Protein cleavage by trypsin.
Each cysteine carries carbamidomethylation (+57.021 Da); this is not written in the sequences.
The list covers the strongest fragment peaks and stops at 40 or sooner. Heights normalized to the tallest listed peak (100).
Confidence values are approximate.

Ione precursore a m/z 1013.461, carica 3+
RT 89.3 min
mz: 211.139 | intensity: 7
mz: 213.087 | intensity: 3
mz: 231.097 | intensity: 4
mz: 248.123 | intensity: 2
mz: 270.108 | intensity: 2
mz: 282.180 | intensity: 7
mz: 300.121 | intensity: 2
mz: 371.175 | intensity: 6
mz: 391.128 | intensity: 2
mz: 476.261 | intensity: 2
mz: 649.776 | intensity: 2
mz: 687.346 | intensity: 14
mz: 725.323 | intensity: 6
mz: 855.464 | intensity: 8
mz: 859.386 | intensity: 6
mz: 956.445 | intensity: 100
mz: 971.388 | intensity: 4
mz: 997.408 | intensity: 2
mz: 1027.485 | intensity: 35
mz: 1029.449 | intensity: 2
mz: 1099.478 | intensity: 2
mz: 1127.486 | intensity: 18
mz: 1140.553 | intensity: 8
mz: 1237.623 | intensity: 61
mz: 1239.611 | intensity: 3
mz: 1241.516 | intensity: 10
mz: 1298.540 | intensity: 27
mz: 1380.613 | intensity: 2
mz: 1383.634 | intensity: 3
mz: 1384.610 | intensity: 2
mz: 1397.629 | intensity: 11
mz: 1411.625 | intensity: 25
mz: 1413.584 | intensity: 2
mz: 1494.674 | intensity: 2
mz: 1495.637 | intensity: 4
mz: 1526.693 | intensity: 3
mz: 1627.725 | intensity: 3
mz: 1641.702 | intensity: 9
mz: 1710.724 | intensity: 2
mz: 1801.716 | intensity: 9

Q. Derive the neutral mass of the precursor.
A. Computed: 3037.361 Da. Method: (m/z − 1.00728) × 3.

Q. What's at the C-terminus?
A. Arginine, symbol R.

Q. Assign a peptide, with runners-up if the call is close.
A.
1. (-17.03)-QLESFHMDGVNGITECPIAPGDTFTYR [0.99]

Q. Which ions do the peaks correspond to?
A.
ion	m/z
y(5)	687.346
y(7) +GD	859.386
y(8) +P	956.445
y(9) +A	1027.485
y(10) +I	1140.553
y(11) +P	1237.623
y(12) +C	1397.629
y(13) +E	1526.693
y(14) +T	1627.725
b(6)	725.323
b(8) +MD	971.388
b(10) +GV	1127.486
b(11) +N	1241.516
b(12) +G	1298.540
b(12)(2+)	649.776
b(13) +I	1411.625
b(15) +TE	1641.702
y(12)-NH3	1380.613
b(14)-H2O	1494.674
b(14)-NH3	1495.637
a(10)	1099.478
a(13)	1383.634
internal TE-H2O	213.087
internal TE	231.097
internal PGD	270.108
internal PIA	282.180
internal CPI	371.175
internal TEC	391.128

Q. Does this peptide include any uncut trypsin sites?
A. No missed cleavages.

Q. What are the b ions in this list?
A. b6, b8, b10, b11, b12, b13 and b15.

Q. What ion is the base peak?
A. For m/z 956.445, the assignment is y(8): the last 8 residues (PGDTFTYR), charge 1+.